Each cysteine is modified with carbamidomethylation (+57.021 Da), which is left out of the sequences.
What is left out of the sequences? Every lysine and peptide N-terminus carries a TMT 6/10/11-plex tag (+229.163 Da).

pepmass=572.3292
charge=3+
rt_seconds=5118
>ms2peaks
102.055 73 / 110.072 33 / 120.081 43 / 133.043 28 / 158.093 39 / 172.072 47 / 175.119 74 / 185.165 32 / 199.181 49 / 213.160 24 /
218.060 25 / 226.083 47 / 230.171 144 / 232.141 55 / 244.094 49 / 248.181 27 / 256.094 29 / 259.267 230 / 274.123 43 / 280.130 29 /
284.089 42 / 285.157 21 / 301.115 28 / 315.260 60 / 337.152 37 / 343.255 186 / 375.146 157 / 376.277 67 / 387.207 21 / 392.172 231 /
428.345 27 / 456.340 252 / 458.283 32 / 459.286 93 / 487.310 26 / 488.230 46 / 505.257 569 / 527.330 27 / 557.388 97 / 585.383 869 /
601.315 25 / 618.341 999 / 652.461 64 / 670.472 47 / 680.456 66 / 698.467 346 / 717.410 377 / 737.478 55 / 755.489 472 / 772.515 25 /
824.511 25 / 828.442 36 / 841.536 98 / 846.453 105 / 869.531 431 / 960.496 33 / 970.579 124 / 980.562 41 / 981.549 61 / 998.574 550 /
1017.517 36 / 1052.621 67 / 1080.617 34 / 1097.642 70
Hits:
* LLELGNEVIICGR (60%)
* LLEIGNEVIICGR (35%)
I/L variants: identical fragment masses.
Measured neutral mass: 1713.966 Da
Interpreted peaks under the best match: 102.06 is immonium E, 133.04 is immonium C(cam), 158.09 is y1-NH3, 172.07 is internal GN, 175.12 is y1, 185.17 is internal VI-CO, 213.16 is internal VI, 218.06 is internal CG, 226.08 is internal NE-H2O, 230.17 is whole tag, 232.14 is y2, 244.09 is internal NE, 274.12 is internal IC, 285.16 is internal LGN, 301.12 is internal GNE, 315.26 is a1, 343.26 is b1, 375.15 is y3-NH3, 387.21 is internal IIC, 392.17 is y3, 428.35 is a2, 456.34 is b2, 488.23 is y4-NH3, 505.26 is y4, 557.39 is a3, 585.38 is b3, 601.32 is y5-NH3, 618.34 is y5, 670.47 is a4, 680.46 is b4-H2O, 698.47 is b4, 717.41 is y6, 737.48 is b5-H2O, 755.49 is b5, 828.44 is y7-H2O, 841.54 is a6, 846.45 is y7, 869.53 is b6, 960.50 is y8, 970.58 is a7, 980.56 is b7-H2O, 981.55 is b7-NH3, 998.57 is b7, 1017.52 is y9, 1080.62 is b8-NH3, 1097.64 is b8

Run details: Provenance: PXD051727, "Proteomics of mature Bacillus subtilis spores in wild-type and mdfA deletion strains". This one is from Bacillus subtilis PY79. Recorded for this sample: strain: PY79; material: mature spores; extract: high pH reversed-phase peptide fraction; fraction: 5. The protease here was trypsin. The instrument was Orbitrap Fusion.